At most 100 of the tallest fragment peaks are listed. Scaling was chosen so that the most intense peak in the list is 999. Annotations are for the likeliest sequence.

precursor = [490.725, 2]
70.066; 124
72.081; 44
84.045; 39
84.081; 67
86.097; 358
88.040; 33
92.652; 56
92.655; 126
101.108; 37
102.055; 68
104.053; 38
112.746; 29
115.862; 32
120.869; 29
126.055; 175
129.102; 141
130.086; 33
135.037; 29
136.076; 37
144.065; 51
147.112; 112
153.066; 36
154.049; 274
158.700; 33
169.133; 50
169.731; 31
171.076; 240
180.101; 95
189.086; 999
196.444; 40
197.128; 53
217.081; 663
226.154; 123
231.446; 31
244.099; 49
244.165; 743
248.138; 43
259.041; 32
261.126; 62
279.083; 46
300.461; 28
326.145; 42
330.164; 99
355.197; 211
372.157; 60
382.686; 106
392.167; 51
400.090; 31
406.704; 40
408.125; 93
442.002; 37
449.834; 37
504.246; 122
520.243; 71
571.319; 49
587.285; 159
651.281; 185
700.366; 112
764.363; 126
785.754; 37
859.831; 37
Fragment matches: y1 = 147.112, y2 = 244.165, y4 = 504.246, y5 = 651.281, y5(2+) = 326.145, y6 = 764.363, y6(2+) = 382.686, b2 = 217.081, b3 = 330.164, y1-18 = 129.102, y1-17 = 130.086, y2-18 = 226.154, y3-18 = 355.197, y5-64 = 587.285, y6-64 = 700.366, a2 = 189.086, int(LM[Oxidation]) = 261.126, int(M[Oxidation]M) = 279.083, int(LM[Oxidation]M) = 392.167, int(M[Oxidation]ME) = 408.125, Imm-P = 70.066, Imm-E-18 = 84.045, Imm-K-17 = 84.081, Imm-L/I = 86.097, Imm-K = 101.108, Imm-E = 102.055, Imm-M = 104.053
ID: SELM[Oxidation]MEPK
ID confidence: likely, 80%
Alternatives: SELMM[Oxidation]EPK [unlikely, 20%]
The peaks do not settle the modification site.
Source protein: EF-hand domain-containing protein (A0A671W847) | Position in protein: 39-46 | Precursor neutral mass: 979.435 Da

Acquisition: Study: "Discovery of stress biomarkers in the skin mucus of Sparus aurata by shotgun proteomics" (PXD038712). Source organism: Sparus aurata. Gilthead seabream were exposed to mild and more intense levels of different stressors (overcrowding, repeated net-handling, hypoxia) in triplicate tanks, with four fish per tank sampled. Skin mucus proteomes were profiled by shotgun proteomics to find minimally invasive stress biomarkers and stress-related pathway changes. Cleaved with trypsin. Mass spectrometer used: Q Exactive.